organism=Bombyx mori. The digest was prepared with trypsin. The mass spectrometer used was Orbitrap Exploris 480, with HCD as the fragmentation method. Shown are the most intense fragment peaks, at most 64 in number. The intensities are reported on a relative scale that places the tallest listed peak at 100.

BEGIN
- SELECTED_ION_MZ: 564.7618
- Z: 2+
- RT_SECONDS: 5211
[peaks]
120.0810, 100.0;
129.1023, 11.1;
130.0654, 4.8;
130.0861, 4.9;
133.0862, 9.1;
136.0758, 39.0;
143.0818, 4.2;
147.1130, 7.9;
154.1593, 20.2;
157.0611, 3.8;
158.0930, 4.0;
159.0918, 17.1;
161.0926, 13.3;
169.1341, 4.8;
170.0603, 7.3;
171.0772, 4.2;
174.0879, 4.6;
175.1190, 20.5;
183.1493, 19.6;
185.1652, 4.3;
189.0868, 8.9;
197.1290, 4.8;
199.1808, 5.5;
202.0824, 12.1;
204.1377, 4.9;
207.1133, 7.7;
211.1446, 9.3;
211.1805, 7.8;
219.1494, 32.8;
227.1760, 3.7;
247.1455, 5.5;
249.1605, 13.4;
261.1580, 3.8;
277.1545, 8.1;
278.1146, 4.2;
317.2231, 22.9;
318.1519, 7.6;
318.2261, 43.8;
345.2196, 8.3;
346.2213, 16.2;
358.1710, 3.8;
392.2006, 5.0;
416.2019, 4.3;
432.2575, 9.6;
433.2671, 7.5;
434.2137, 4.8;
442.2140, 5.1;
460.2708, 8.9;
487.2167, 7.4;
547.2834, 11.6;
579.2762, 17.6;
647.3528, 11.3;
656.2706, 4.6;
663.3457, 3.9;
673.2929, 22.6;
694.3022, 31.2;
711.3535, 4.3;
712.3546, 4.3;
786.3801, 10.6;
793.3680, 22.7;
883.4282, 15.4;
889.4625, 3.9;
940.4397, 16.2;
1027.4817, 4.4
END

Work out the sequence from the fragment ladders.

Precursor m/z 564.7618, charge 2+, neutral mass 1127.509 Da.

y series from the C-terminal end, starting value H2O + H+ (19.018):
y1 175.1190: +156.1012 = R
y? 579.2762: +404.1572 = residues left unassigned
y? 694.3022: +115.0260 = D
y? 793.3680: +99.0658 = V
y? 940.4397: +147.0717 = F
y? 1027.4817: +87.0420 = S
Remaining mass between the last y ion and MH+: 101.03 = T

That gives TSFVD<gap 404.1572>R; these steps do not settle the rest.

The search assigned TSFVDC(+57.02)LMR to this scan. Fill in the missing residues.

404.1572 Da is C(+57.02)LM, whose residues add up to 404.155.
The whole peptide comes to 1127.510 Da, against 1127.509 measured.

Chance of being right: 0.99
Interpreted peaks: 120.0810: Imm-F | 158.0930: y1-NH3+ | 161.0926: a2+ | 171.0772: b2-H2O+ | 175.1190: y1+ | 189.0868: b2+ | 579.2762: y4+ | 694.3022: y5+ | 793.3680: y6+ | 940.4397: y7+ | 1027.4817: y8+